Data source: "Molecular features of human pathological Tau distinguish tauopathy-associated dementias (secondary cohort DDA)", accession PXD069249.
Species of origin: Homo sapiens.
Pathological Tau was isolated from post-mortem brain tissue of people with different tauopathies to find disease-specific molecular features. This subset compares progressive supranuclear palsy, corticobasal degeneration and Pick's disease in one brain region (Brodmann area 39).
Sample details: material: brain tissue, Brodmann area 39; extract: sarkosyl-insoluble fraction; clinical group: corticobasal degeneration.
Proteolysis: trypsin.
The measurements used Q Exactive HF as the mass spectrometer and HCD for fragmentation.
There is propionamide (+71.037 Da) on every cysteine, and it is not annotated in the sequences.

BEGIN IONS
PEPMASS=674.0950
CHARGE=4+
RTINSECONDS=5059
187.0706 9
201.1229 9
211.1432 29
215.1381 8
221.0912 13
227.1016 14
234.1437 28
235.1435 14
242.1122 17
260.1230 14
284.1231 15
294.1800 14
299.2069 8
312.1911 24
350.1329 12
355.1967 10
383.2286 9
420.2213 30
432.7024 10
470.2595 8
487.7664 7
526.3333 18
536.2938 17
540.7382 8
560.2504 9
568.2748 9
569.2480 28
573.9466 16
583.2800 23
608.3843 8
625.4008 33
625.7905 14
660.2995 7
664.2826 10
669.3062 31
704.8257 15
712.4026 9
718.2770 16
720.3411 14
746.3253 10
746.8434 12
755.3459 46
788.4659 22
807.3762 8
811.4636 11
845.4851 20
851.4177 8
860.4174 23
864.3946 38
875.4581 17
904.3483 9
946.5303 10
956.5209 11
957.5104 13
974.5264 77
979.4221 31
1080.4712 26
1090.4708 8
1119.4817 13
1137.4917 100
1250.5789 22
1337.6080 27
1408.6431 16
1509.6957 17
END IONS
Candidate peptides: unassigned